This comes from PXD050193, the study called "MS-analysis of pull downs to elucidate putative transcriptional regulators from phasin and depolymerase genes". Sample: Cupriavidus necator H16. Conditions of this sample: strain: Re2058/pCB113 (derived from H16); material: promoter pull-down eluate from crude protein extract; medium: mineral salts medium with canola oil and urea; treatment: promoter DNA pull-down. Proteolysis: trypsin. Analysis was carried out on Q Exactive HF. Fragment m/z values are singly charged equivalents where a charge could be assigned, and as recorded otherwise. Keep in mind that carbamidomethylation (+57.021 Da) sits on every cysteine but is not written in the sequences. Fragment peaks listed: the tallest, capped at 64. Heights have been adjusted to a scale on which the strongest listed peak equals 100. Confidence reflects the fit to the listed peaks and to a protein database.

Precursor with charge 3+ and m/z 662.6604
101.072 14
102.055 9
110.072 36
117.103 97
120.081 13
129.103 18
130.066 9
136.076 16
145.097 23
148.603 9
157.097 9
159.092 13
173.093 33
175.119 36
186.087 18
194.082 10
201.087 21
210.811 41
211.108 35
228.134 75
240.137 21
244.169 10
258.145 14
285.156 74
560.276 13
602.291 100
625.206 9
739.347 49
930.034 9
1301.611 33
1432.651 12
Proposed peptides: {"VQGVTAESGGFTIHPNTDR": "90%"}
Formula: C84H132N26O30
Calculated mass: 1984.9603 Da
Error: -0.5 ppm
Matched intensity: 68%
Cleavages seen: 5 of 18
From protein: DUF541 domain-containing protein (H16_A2977, Q0K7G8)
Protein positions: 80-98
Species: Cupriavidus necator
Ion assignments: 175.12 [y1 +R]; 602.29 [y5]; 739.35 [y6 +H]; 228.13 [b2 +VQ]; 285.16 [b3 +G]; 211.11 [b2-NH3]; 129.10 [int. GV-CO]; 145.10 [int. TA-CO]; 157.10 [int. GV]; 173.09 [int. TA]; 186.09 [int. QG]; 201.09 [int. AE]; 240.14 [int. GVT-H2O]; 258.15 [int. GVT]; 101.07 [imm. Q]; 102.06 [imm. E]; 110.07 [imm. H]; 120.08 [imm. F]